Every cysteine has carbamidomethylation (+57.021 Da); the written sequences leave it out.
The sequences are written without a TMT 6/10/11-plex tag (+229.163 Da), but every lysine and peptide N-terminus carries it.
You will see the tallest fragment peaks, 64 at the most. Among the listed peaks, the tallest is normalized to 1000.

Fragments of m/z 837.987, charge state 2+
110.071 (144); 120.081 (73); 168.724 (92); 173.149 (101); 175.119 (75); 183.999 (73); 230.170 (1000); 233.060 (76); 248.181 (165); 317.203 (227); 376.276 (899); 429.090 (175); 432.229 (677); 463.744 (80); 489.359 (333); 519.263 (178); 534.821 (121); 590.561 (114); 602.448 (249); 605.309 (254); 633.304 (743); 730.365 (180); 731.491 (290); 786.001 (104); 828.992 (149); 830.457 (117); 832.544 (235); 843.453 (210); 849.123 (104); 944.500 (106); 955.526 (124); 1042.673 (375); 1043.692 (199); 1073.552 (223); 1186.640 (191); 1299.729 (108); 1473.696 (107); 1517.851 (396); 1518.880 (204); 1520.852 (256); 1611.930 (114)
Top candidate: SDSNPLTEILK
Confidence: confident, 99%
PTMs: only the fixed ones
Formula: C68[13C]8H129N15[15N]2O24
Theoretical neutral mass: 1673.9605 Da
Organism: Rattus norvegicus
Observed mass: 1673.959 Da
Labelled peaks: {"376.276": "y1", "489.359": "y2", "602.448": "y3", "731.491": "y4", "832.544": "y5", "1042.673": "y7", "317.203": "b1", "432.229": "b2", "519.263": "b3", "633.304": "b4", "730.365": "b5", "843.453": "b6", "944.500": "b7", "1073.552": "b8", "1186.640": "b9", "1299.729": "b10", "605.309": "a4", "828.992": "precursor-18^2", "230.170": "intact tag"}

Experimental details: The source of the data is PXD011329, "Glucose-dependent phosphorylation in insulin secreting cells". The sample comes from Rattus norvegicus. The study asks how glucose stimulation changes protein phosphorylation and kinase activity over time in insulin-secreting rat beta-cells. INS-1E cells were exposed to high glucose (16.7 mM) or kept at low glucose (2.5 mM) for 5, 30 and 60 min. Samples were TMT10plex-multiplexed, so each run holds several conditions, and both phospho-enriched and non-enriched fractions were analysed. Experimental condition: strain: INS-1E; material: cell lysate; medium: Krebs-Ringer bicarbonate HEPES buffer; multiplexed conditions: high glucose 16.7 mM and low glucose 2.5 mM at 5, 30 and 60 min. Proteins were digested with trypsin. Instrument: LTQ Orbitrap Elite.